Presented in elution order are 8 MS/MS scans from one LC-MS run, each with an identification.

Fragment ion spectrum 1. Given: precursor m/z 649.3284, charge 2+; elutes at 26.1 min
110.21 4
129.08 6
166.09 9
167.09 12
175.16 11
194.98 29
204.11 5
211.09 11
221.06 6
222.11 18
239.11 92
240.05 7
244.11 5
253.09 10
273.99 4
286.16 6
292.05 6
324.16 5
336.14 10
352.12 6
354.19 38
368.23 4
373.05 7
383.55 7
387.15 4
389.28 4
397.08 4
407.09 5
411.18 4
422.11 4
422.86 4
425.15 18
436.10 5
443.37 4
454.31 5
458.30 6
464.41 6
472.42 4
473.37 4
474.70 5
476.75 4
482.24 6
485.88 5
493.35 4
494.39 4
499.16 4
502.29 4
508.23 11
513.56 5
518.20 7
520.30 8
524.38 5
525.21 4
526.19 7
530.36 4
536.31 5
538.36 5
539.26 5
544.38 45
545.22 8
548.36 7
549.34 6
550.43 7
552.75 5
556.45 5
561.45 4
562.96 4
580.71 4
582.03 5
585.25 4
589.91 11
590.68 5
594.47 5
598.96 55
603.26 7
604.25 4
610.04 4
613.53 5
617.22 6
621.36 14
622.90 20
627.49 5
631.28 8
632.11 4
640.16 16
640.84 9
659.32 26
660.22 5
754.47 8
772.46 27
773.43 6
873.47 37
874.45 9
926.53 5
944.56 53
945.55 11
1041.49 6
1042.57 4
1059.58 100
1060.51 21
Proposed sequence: THDATIDLQQR
Confidence: 99%
Close rivals: none close
Precursor mass error: +0.0 ppm
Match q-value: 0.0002
Order not shown by the fragments: L8-Q10
Peak labels: 175.16 = y1 | 211.09 = a2 | 221.06 = b2-H2O | 222.11 = b2-NH3 | 239.11 = b2 | 286.16 = y2-NH3 | 336.14 = b3-H2O | 354.19 = b3 | 425.15 = b4 | 508.23 = b5-H2O | 526.19 = b5 | 544.38 = y4 | 545.22 = y4 M+1 | 589.91 = y10-H2O++ | 598.96 = y10++ | 621.36 = b6-H2O | 640.16 = prec-H2O++ | 659.32 = y5 | 660.22 = y5 M+1 | 772.46 = y6 | 773.43 = y6 M+1 | 873.47 = y7 | 874.45 = y7 M+1 | 926.53 = y8-H2O | 944.56 = y8 | 945.55 = y8 M+1 | 1059.58 = y9 | 1060.51 = y9 M+1

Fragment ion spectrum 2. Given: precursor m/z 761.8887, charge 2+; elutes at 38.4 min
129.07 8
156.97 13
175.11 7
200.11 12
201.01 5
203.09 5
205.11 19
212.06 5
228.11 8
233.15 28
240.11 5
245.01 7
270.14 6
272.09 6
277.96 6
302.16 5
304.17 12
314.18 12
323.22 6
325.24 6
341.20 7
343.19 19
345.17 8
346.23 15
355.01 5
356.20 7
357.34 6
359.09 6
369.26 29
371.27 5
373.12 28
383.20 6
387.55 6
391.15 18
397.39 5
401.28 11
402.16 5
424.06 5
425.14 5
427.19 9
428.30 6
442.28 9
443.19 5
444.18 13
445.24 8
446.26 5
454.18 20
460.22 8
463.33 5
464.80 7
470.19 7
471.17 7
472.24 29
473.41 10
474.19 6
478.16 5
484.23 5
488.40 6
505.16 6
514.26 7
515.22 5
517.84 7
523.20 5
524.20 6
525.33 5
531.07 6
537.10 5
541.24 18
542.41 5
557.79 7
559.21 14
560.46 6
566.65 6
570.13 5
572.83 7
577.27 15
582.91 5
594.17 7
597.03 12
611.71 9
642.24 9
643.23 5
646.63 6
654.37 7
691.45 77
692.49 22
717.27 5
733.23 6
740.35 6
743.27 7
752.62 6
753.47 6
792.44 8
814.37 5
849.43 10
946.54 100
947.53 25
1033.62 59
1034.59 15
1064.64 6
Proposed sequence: TMASVSPGTPPGAPPR
Confidence: 99%
Close rivals: none close
Precursor mass error: +1.2 ppm
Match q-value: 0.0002
Order not shown by the fragments: T1-M2, P10-A13
Peak labels: 175.11 = y1 | 205.11 = a2 | 233.15 = b2 | 304.17 = b3 | 369.26 = y3 | 373.12 = b4-H2O | 391.15 = b4 | 472.24 = b5-H2O | 473.41 = b5-H2O M+1 | 559.21 = b6-H2O | 577.27 = b6 | 691.45 = y7 | 692.49 = y7 M+1 | 792.44 = y8 | 814.37 = b9-H2O | 849.43 = y9 | 946.54 = y10 | 947.53 = y10 M+1 | 1033.62 = y11 | 1034.59 = y11 M+1

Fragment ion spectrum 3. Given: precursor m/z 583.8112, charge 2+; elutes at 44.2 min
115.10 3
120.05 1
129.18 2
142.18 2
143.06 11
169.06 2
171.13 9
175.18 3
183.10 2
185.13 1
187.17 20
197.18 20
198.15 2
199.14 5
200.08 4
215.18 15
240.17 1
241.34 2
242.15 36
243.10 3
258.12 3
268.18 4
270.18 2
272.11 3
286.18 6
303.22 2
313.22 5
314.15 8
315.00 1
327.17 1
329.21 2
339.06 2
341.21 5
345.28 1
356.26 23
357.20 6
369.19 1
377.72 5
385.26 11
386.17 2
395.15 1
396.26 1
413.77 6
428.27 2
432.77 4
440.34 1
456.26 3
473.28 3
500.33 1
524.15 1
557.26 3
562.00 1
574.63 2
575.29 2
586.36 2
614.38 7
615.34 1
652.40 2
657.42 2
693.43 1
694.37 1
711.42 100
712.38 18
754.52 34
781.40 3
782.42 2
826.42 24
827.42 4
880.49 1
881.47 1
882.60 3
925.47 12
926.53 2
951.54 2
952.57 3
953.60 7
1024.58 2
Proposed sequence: AAVVDPGGDLPR
Confidence: 99%
Close rivals: none close
Precursor mass error: -1.1 ppm
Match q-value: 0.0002
Order not shown by the fragments: G8-D9
Peak labels: 115.10 = a2 | 143.06 = b2 | 175.18 = y1 | 242.15 = b3 | 272.11 = y2 | 313.22 = a4 | 341.21 = b4 | 356.26 = y7++ | 385.26 = y3 | 386.17 = y3 M+1 | 413.77 = y8++ | 456.26 = b5 | 557.26 = y5 | 614.38 = y6 | 615.34 = y6 M+1 | 711.42 = y7 | 712.38 = y7 M+1 | 826.42 = y8 | 827.42 = y8 M+1 | 925.47 = y9 | 926.53 = y9 M+1 | 1024.58 = y10

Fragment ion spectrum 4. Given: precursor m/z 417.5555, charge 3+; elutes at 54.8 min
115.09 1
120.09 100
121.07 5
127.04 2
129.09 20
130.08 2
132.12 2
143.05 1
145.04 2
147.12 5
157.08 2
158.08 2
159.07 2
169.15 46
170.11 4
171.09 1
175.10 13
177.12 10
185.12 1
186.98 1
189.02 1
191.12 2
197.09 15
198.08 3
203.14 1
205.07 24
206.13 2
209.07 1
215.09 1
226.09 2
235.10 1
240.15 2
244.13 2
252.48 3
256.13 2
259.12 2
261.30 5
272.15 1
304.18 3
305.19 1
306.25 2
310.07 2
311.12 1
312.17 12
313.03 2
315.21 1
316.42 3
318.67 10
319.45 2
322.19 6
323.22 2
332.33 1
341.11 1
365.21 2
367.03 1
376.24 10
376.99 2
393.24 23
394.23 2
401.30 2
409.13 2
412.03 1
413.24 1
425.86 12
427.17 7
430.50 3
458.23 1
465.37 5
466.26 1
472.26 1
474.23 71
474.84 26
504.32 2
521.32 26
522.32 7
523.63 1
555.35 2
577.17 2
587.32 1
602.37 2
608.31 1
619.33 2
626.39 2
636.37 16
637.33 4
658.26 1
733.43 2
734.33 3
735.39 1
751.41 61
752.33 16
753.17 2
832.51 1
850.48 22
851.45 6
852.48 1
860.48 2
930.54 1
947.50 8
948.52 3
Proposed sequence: FGVPVDDKAFR
Confidence: 99%
Close rivals: none close
Precursor mass error: -0.7 ppm
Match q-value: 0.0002
Order not shown by the fragments: F1-G2
Peak labels: 120.09 = F immonium | 157.08 = y1-H2O | 175.10 = y1 | 177.12 = a2 | 197.09 = y3++ | 205.07 = b2 | 261.30 = y4++ | 318.67 = y5++ | 322.19 = y2 | 376.24 = y6++ or y3-NH3 | 393.24 = y3 | 394.23 = y3 M+1 | 425.86 = y7++ | 474.23 = y8++ | 521.32 = y4 | 522.32 = y4 M+1 | 636.37 = y5 | 637.33 = y5 M+1 | 734.33 = y6-NH3 | 735.39 = y6-NH3 M+1 | 751.41 = y6 | 752.33 = y6 M+1 | 850.48 = y7 | 851.45 = y7 M+1 | 947.50 = y8 | 948.52 = y8 M+1

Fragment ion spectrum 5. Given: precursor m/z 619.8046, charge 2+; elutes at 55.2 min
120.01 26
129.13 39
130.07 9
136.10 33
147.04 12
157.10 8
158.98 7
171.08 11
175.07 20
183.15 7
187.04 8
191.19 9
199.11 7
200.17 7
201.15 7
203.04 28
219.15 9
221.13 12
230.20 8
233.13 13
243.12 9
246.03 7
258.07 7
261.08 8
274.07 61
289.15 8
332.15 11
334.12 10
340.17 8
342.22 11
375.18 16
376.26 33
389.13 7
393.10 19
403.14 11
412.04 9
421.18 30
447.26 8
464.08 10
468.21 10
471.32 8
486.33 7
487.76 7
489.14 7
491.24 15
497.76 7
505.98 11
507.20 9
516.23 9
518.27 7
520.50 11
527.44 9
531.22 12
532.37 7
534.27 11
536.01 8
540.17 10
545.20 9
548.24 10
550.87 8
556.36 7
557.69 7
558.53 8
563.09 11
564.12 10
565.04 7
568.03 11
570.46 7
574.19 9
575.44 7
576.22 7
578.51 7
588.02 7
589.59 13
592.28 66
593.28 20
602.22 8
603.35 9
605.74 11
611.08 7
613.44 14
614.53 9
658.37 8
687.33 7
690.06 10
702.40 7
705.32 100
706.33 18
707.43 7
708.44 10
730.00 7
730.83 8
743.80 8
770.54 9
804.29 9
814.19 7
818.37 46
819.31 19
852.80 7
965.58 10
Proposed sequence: SDAFLLTDSNR
Confidence: 99%
Close rivals: none close
Precursor mass error: +0.6 ppm
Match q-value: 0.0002
Order not shown by the fragments: S1-D2, N10-R11
Peak labels: 120.01 = F immonium | 157.10 = y1-H2O | 175.07 = y1 or a2 | 203.04 = b2 | 246.03 = a3 | 274.07 = b3 | 289.15 = y2 | 376.26 = y3 | 393.10 = a4 | 403.14 = b4-H2O | 421.18 = b4 | 491.24 = y4 | 516.23 = b5-H2O | 534.27 = b5 | 592.28 = y5 | 593.28 = y5 M+1 | 687.33 = y6-H2O | 705.32 = y6 | 706.33 = y6 M+1 | 818.37 = y7 | 819.31 = y7 M+1 | 965.58 = y8

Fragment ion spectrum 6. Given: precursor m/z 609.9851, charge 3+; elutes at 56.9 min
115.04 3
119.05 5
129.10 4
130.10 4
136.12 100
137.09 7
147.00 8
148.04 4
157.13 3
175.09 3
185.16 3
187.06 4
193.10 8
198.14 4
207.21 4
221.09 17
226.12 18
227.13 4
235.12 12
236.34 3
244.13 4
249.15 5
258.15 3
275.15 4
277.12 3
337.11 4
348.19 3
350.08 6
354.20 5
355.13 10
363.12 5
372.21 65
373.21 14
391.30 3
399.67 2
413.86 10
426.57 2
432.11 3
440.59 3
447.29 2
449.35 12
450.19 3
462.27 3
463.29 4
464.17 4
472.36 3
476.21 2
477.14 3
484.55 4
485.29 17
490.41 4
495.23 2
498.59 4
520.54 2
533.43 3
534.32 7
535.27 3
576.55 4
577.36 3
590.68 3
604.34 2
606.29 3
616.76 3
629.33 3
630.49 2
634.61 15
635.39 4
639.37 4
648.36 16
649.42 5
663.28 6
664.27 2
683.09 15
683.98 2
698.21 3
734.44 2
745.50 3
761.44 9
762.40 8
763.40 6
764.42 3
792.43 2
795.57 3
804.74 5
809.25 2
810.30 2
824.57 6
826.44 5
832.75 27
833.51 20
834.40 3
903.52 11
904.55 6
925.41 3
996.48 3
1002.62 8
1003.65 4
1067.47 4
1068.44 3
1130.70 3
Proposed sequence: YGENPHQVAALYLPQK
Confidence: 99%
Close rivals: none close
Precursor mass error: +1.1 ppm
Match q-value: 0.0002
Order not shown by the fragments: Y1-G2
Peak labels: 136.12 = Y immonium | 147.00 = y1 | 193.10 = a2 | 221.09 = b2 | 258.15 = y2-NH3 | 275.15 = y2 | 350.08 = b3 | 354.20 = y3-H2O | 355.13 = y3-NH3 | 372.21 = y3 | 373.21 = y3 M+1 | 413.86 = b7++ | 485.29 = y4 | 634.61 = y11++ | 648.36 = y5 | 649.42 = y5 M+1 | 683.09 = y12++ | 698.21 = b6 | 761.44 = y6 | 826.44 = b7 | 903.52 = y8 | 904.55 = y8 M+1 | 925.41 = b8 | 996.48 = b9 | 1002.62 = y9 | 1003.65 = y9 M+1 | 1067.47 = b10 | 1068.44 = b10 M+1 | 1130.70 = y10

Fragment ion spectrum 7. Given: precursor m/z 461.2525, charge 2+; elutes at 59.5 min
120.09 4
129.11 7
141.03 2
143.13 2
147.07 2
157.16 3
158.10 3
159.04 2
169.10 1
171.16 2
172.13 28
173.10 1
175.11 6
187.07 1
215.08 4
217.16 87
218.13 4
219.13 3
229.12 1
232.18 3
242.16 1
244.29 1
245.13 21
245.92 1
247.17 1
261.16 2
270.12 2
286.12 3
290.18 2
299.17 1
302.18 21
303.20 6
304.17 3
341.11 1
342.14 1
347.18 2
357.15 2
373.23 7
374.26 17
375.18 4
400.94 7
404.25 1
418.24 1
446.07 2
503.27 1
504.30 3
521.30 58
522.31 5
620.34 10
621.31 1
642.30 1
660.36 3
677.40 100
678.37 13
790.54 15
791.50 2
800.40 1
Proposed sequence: MLGVFAAGR
Confidence: 99%
Close rivals: none close
Precursor mass error: +0.3 ppm
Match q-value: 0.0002
Order not shown by the fragments: none
Peak labels: 120.09 = F immonium | 157.16 = y1-H2O | 158.10 = y1-NH3 | 175.11 = y1 | 215.08 = y2-NH3 | 217.16 = a2 | 232.18 = y2 | 245.13 = b2 | 286.12 = y3-NH3 | 302.18 = b3 | 303.20 = y3 | 373.23 = a4 | 374.26 = y4 | 375.18 = y4 M+1 | 504.30 = y5-NH3 | 521.30 = y5 | 522.31 = y5 M+1 | 620.34 = y6 | 621.31 = y6 M+1 | 660.36 = y7-NH3 | 677.40 = y7 | 678.37 = y7 M+1 | 790.54 = y8 | 791.50 = y8 M+1

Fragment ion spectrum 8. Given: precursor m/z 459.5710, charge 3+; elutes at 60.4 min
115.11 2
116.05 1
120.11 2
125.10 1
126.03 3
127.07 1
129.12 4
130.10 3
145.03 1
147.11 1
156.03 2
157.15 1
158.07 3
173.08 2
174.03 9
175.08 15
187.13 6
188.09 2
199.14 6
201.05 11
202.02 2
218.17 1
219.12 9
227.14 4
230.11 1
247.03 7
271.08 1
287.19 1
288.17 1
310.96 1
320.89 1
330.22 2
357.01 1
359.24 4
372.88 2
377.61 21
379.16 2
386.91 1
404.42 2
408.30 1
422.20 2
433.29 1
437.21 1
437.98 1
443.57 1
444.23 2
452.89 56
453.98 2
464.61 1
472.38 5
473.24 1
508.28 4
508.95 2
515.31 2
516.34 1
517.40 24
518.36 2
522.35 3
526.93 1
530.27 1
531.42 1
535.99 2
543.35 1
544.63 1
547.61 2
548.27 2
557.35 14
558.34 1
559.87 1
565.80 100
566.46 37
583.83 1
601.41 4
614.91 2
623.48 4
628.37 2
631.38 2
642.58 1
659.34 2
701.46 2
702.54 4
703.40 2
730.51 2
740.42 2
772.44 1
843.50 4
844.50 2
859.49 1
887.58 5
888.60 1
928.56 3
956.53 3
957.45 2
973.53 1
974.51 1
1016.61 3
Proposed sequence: MDPEFREIALR
Confidence: 99%
Close rivals: none close
Precursor mass error: -0.5 ppm
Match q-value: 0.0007
Order not shown by the fragments: F5-R6, A9-L10
Peak labels: 158.07 = y1-NH3 | 175.08 = y1 | 219.12 = a2 | 247.03 = b2 | 359.24 = y3 | 377.61 = y9+++ | 452.89 = y7++ | 472.38 = y4 | 508.28 = y8-H2O++ | 517.40 = y8++ | 565.80 = y9++ | 601.41 = y5 | 623.48 = y10++ | 1016.61 = y8-NH3

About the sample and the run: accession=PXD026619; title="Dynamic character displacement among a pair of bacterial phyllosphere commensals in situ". Species listed for the study: Rhizobium sp. Leaf68 and Sphingomonas sp. Leaf257. Proteolysis was carried out with trypsin. The measurements used Orbitrap Fusion as the mass spectrometer and HCD for fragmentation. Fragment masses are of low resolution, good to about 0.5 m/z.